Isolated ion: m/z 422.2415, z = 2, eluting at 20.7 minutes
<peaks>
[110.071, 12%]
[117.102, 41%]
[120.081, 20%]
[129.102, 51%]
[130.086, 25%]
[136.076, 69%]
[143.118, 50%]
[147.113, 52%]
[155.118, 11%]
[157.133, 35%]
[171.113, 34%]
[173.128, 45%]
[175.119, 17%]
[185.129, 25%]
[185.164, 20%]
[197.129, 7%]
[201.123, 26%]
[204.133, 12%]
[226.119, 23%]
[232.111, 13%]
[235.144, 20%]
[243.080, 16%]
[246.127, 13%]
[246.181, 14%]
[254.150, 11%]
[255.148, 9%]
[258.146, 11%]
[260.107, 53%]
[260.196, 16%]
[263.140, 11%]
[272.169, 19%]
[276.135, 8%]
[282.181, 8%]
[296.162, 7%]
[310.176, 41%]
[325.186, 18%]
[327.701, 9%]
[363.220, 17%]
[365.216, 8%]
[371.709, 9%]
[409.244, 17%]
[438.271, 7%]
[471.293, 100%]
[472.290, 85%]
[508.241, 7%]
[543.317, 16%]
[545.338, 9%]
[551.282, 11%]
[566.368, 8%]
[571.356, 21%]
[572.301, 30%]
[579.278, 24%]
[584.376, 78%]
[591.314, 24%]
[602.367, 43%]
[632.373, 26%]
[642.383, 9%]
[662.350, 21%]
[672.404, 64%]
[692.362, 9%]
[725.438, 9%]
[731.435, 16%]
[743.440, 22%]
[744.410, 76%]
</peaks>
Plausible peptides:
1. VC[+57.0215]LPQVK | firm
Mods: carbamidomethylation on C2
Chemical formula: C37H66N10O10S
Theoretical neutral mass: 842.4684 Da
Fragment assignments: y1-H2O (129.102); y1-NH3 (130.086); y1 (147.113); a2 (232.111); y2 (246.181); b2 (260.107); int(PQV) (325.186); int(LPQV) (438.271); y4 (471.293); y5 (584.376); y6 (744.410)
Probably co-isolated: VATVSLPR (2+, m/z 421.76): b2 (171.113); y1 (175.119); y4 (472.290); y5 (571.356); y6 (672.404); y7 (743.440)

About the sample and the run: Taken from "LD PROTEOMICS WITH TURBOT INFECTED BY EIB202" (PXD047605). Sampled organism(s): Scophthalmus maximus. Conditions of this sample: material: liver lipid droplets; time: 48 hours post-injection; treatment: PBS injection (control). The protein sample was treated with trypsin for digestion. Setup: Q Exactive HF, HCD.